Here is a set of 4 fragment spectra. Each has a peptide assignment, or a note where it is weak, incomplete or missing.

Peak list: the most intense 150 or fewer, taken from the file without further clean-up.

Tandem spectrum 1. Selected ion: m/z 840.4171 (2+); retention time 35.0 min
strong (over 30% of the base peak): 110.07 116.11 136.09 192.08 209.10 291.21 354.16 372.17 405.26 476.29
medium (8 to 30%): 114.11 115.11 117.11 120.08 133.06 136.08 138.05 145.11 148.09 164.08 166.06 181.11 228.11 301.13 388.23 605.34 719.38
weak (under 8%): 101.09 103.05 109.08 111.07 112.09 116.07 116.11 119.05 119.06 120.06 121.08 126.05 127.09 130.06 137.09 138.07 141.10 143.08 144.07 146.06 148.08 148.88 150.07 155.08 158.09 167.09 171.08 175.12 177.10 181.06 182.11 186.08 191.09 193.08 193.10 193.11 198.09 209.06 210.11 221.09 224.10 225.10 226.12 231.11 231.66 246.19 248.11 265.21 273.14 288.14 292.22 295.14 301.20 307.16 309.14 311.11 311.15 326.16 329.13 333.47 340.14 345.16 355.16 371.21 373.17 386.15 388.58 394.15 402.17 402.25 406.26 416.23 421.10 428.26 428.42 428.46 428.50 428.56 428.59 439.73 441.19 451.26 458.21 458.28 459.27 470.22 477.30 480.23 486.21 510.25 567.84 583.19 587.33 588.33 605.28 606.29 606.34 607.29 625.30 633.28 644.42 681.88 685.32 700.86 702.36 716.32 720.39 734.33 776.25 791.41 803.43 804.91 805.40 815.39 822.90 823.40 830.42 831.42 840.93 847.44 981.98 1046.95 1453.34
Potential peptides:
* AHYGGFTVQNEANK[+144.1021], probability 0.99
Bonds covered: 12 of 13
What each peak is:
  110.07 H immonium
  111.07 H immonium iso1
  114.11 reporter ion
  115.11 reporter ion
  116.11 reporter ion
  116.11 reporter ion
  117.11 reporter ion
  120.08 F immonium
  136.08 Y immonium
  145.11 cleaved tag
  181.11 a2
  182.11 a2 iso1
  191.09 b2-H2O
  193.10 YG-CO internal
  209.10 b2
  210.11 b2 iso1
  221.09 YG internal
  273.14 HY-CO internal
  291.21 y1
  292.22 y1 iso1
  301.13 HY internal
  354.16 b3-H2O
  355.16 b3-H2O iso1
  372.17 b3
  373.17 b3 iso1
  388.23 y2-NH3
  405.26 y2
  406.26 y2 iso1
  458.21 a5
  459.27 y3-NH3
  476.29 y3
  477.30 y3 iso1
  486.21 b5
  587.33 y4-H2O
  588.33 y4-H2O iso1
  605.28 a6
  605.34 y4
  633.28 b6
  702.36 y5-NH3
  716.32 b7-H2O
  719.38 y5
  720.39 y5 iso1
  734.33 b7
  804.91 y13^2+
  805.40 y13^2+ iso1
  815.39 b8-H2O
  830.42 y6-NH3
  831.42 y6-NH3 iso1
  847.44 y6

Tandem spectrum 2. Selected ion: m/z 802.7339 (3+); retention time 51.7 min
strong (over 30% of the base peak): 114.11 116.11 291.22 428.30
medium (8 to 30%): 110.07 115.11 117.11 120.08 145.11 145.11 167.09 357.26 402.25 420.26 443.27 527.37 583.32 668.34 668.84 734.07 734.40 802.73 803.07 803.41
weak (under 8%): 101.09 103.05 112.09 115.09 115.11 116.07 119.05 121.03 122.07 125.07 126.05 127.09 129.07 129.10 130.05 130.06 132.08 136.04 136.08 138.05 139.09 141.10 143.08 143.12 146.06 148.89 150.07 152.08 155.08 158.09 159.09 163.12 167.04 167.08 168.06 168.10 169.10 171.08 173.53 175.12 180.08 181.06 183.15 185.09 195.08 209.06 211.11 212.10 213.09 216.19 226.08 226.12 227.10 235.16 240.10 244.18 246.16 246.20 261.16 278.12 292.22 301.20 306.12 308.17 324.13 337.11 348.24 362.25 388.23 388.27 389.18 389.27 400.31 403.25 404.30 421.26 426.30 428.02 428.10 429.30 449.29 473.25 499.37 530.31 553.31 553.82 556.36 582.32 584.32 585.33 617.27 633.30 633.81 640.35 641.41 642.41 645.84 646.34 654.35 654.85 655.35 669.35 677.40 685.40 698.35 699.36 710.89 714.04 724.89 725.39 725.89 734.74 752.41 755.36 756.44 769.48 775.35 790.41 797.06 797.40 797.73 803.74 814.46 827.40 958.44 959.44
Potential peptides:
* [+144.1021]-VLAVNQENEH[+57.0215]LMEDYEK[+144.1021], probability 0.65
* [+144.1021]-VLAVNQE[+57.0215]NEHLMEDYEK[+144.1021], probability 0.05
Positional isomers that this scan does not fully resolve.
What each peak is (first sequence):
  110.07 H immonium
  114.11 reporter ion
  115.11 reporter ion
  115.11 reporter ion
  116.11 reporter ion
  117.11 reporter ion
  136.08 Y immonium
  216.19 a1
  244.18 b1
  291.22 y1
  292.22 y1 iso1
  306.12 EH[+57.0215]-H2O internal
  308.17 H[+57.0215]L internal
  324.13 EH[+57.0215] internal
  357.26 b2
  400.31 a3
  402.25 y2-H2O
  403.25 y2-H2O iso1
  420.26 y2
  421.26 y2 iso1
  428.30 b3
  429.30 b3 iso1
  499.37 a4
  527.37 b4
  583.32 y3
  584.32 y3 iso1
  585.33 y3 iso2
  633.30 y8^2+
  633.81 y8^2+ iso1
  641.41 b5
  642.41 b5 iso1
  668.34 b10^2+
  668.84 b10^2+ iso1
  669.35 b10^2+ iso2
  698.35 y4
  699.36 y4 iso1
  724.89 b11^2+
  725.39 b11^2+ iso1
  725.89 b11^2+ iso2
  769.48 b6
  790.41 b12^2+
  797.06 p-NH3^3+
  797.40 p-NH3^3+ iso1
  797.73 p-NH3^3+ iso2
  802.73 p^3+
  803.07 p^3+ iso1
  803.41 p^3+ iso2
  803.74 p^3+ iso3
  827.40 y5
  958.44 y6
  959.44 y6 iso1

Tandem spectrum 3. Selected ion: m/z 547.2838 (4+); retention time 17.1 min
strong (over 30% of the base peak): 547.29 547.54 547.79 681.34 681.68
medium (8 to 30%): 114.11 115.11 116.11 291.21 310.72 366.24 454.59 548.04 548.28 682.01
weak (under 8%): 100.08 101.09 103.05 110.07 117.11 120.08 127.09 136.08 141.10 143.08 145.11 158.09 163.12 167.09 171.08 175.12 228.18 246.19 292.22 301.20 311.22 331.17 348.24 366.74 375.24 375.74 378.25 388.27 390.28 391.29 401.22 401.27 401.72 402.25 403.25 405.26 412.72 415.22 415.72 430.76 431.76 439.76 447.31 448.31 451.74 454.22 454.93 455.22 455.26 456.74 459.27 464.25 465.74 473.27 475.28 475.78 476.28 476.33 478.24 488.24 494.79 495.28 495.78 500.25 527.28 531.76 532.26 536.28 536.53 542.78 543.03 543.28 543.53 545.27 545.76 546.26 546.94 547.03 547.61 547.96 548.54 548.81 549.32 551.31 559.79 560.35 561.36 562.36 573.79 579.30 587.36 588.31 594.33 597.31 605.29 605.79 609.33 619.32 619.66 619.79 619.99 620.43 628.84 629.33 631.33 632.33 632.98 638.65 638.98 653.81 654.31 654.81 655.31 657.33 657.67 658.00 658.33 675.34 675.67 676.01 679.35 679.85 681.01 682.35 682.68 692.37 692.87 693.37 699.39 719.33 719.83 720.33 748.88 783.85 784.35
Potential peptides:
* [+144.1021]-ADD[-18.0106]K[+144.1021]ETC[+57.0215]FAEEGK[+144.1021]K[+144.1021], probability 0.45
* [+144.1021]-ADDK[+144.1021]E[-18.0106]TC[+57.0215]FAEEGK[+144.1021]K[+144.1021], probability 0.35
* [+144.1021]-AD[-18.0106]DK[+144.1021]ETC[+57.0215]FAEEGK[+144.1021]K[+144.1021], probability 0.10
Positional isomers that this scan does not fully resolve.
What each peak is (first sequence):
  114.11 reporter ion
  115.11 reporter ion
  116.11 reporter ion
  117.11 reporter ion
  120.08 F immonium
  145.11 cleaved tag
  291.21 y1
  292.22 y1 iso1
  310.72 y3^2+
  311.22 y3^2+ iso1
  331.17 b2
  366.24 y4-H2O^2+
  366.74 y4-H2O^2+ iso1
  375.24 y4^2+
  375.74 y4^2+ iso1
  415.22 b5^2+
  415.72 b5^2+ iso1
  430.76 y5-H2O^2+
  439.76 y5^2+
  456.74 b6-H2O^2+
  459.27 EGK[+144.1021] internal
  465.74 b6^2+
  475.28 y6^2+
  475.78 y6^2+ iso1
  476.28 y6^2+ iso2
  542.78 p-H2O^4+
  543.03 p-NH3^4+
  543.28 p-NH3^4+ iso1
  543.53 p-NH3^4+ iso2
  547.29 p^4+
  547.54 p^4+ iso1
  547.79 p^4+ iso2
  548.04 p^4+ iso3
  588.31 EEGK[+144.1021] internal
  619.32 y12^3+
  619.66 y12^3+ iso1
  619.99 y12^3+ iso2
  620.43 y3
  628.84 y8^2+
  629.33 y8^2+ iso1
  654.81 b9^2+
  655.31 b9^2+ iso1
  657.67 y13^3+
  658.00 y13^3+ iso1
  658.33 y13^3+ iso2
  679.35 y9^2+
  679.85 y9^2+ iso1
  719.33 b10^2+
  719.83 b10^2+ iso1
  720.33 b10^2+ iso2
  783.85 b11^2+
  784.35 b11^2+ iso1

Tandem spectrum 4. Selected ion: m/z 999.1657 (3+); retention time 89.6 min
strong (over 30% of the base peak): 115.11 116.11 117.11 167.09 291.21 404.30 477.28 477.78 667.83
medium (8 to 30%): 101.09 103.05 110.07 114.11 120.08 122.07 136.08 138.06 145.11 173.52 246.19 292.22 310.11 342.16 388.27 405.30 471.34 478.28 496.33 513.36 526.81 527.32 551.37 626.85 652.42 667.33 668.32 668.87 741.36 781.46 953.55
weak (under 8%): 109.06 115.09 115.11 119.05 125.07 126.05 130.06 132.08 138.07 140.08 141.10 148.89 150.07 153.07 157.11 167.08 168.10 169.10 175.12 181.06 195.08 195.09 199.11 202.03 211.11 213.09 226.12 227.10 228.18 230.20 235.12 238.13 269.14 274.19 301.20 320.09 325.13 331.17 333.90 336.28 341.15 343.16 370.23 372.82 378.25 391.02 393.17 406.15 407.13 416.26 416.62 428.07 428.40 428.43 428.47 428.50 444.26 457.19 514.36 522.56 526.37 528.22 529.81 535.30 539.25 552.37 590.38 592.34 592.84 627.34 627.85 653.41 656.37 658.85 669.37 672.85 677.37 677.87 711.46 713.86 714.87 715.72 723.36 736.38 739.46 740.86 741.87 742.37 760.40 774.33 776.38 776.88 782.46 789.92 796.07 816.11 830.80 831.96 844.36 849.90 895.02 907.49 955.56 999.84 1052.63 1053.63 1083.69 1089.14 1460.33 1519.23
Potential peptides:
* [+144.1021]-LVRPEVDVMC[+57.0215]TAFH[+57.0215]DNEETFLK[+144.1021], probability 0.55
* [+144.1021]-LVRPEVDVMC[+57.0215]TAFHDNE[+57.0215]ETFLK[+144.1021], probability 0.15
Positional isomers that this scan does not fully resolve.
What each peak is (first sequence):
  110.07 H immonium
  114.11 reporter ion
  115.11 reporter ion
  115.11 reporter ion
  116.11 reporter ion
  117.11 reporter ion
  120.08 F immonium
  145.11 cleaved tag
  230.20 a1
  274.19 y1-NH3
  291.21 y1
  292.22 y1 iso1
  370.23 b5^2+
  404.30 y2
  405.30 y2 iso1
  457.19 FH[+57.0215]D internal
  477.28 b7^2+
  477.78 b7^2+ iso1
  478.28 b7^2+ iso2
  496.33 b3-NH3
  513.36 b3
  514.36 b3 iso1
  526.81 b8^2+
  527.32 b8^2+ iso1
  528.22 AFH[+57.0215]D internal
  551.37 y3
  552.37 y3 iso1
  592.34 b9^2+
  652.42 y4
  667.33 y9^2+
  667.83 y9^2+ iso1
  713.86 b11-H2O^2+
  739.46 b5
  740.86 y10^2+
  741.36 y10^2+ iso1
  741.87 y10^2+ iso2
  742.37 y10^2+ iso3
  776.38 y11^2+
  776.88 y11^2+ iso1
  781.46 y5
  782.46 y5 iso1
  953.55 b7
  1052.63 b8
  1053.63 b8 iso1

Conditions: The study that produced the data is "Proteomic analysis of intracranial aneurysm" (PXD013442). The specimen is from Homo sapiens. Protease: trypsin. Instrument used: LTQ Orbitrap. Fragmentation used: HCD.